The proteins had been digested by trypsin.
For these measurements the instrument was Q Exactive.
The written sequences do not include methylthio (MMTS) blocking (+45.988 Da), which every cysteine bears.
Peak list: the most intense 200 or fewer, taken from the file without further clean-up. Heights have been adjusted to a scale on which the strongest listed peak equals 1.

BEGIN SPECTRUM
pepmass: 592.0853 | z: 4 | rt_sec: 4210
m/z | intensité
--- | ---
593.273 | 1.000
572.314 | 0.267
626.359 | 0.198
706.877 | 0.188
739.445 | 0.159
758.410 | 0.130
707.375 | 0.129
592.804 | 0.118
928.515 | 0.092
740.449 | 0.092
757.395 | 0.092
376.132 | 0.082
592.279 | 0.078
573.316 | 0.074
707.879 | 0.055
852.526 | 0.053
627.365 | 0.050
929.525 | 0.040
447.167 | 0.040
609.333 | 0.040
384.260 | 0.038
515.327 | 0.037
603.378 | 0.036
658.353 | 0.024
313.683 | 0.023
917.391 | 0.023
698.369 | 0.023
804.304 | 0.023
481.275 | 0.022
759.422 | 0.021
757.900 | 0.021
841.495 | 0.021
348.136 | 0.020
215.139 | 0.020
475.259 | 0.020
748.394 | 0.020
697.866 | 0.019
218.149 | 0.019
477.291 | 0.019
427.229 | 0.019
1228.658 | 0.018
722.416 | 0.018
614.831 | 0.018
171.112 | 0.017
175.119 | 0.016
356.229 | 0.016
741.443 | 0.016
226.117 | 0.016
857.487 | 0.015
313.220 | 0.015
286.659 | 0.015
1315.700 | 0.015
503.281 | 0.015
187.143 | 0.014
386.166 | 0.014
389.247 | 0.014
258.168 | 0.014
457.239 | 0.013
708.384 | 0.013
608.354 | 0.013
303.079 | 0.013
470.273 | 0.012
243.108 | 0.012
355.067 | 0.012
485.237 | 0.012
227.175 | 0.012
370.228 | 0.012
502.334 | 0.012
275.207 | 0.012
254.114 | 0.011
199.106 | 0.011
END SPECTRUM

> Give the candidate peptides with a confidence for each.
KALANQLLTPSSNVSTHTLNKK
Probability: 0.99

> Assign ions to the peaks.
y2 +KK at 275.207; y3 +N at 389.247; y4 +L at 502.334; y5 +T at 603.378; y7 +TH at 841.495; y8 +S at 928.515; y11 +SNV at 1228.658; y11++ at 614.831; y12 +S at 1315.700; y12++ at 658.353; y13++ +P at 706.877; y14++ +T at 757.395; b3 +KAL at 313.220; b4 +A at 384.260; b6 +NQ at 626.359; b6++ at 313.683; b7 +L at 739.445; b7++ at 370.228; b8 +L at 852.526; b9++ +T at 477.291; y13-H2O++ at 697.866; y13-NH3++ at 698.369; y14-H2O++ at 748.394; b5-NH3 at 481.275; b6-H2O at 608.354; b6-NH3 at 609.333; b7-NH3 at 722.416; internal TP-CO at 171.112; internal LT-CO at 187.143; internal TP at 199.106; internal LT at 215.139; internal LL at 227.175; internal NQ at 243.108; internal LNK at 356.229; internal PSSN at 386.166; internal LANQ at 427.229; internal PSSNV at 485.237; b6 iso1 at 627.365; y13++ iso1 at 707.375; y13++ iso2 at 707.879; y13++ iso3 at 708.384; b7 iso1 at 740.449; y14++ iso1 at 757.900; y8 iso1 at 929.525

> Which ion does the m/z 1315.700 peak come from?
The ion at m/z 1315.700 is y12, corresponding to the last 12 residues (SSNVSTHTLNKK), charge 1+.

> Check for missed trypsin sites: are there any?
2, after K1 and K21.